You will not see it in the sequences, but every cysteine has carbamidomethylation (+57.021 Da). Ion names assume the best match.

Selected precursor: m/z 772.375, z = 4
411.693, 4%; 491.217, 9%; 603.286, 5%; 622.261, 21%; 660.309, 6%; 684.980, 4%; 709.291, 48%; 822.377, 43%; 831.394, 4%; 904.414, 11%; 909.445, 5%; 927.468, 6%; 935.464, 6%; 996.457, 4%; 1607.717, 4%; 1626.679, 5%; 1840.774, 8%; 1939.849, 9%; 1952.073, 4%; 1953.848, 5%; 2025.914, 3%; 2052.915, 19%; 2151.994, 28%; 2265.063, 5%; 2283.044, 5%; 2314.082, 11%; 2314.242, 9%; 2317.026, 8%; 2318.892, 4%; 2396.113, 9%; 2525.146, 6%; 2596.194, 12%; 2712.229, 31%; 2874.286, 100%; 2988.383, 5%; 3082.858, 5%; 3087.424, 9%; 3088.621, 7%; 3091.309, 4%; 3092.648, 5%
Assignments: 411.69 -> y7++ | 491.22 -> y4 | 622.26 -> y5 | 709.29 -> y6 | 822.38 -> y7 | 904.41 -> y24+++ | 935.46 -> y8 | 996.46 -> y26+++ | 2052.92 -> b18 | 2151.99 -> b19 | 2265.06 -> b20 | 2283.04 -> y20 | 2396.11 -> y21 | 2525.15 -> y22 | 2596.19 -> b23 | 2874.29 -> y25
Peptide candidates:
1) VLYDAEISQIHQSVTDTNVILSMDNSR, carrying a potassium ion in place of a proton (+37.956 Da) at an undetermined site, probability 40%

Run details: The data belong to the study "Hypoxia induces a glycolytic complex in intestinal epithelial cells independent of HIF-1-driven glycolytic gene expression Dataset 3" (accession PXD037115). The sample originates from Homo sapiens. Recorded for this sample: strain: Caco-2; material: cells. Digestion enzyme: trypsin. Tandem mass spectra were obtained on Q Exactive. Where isotope peaks gave a fragment's charge, it was converted to its singly charged m/z.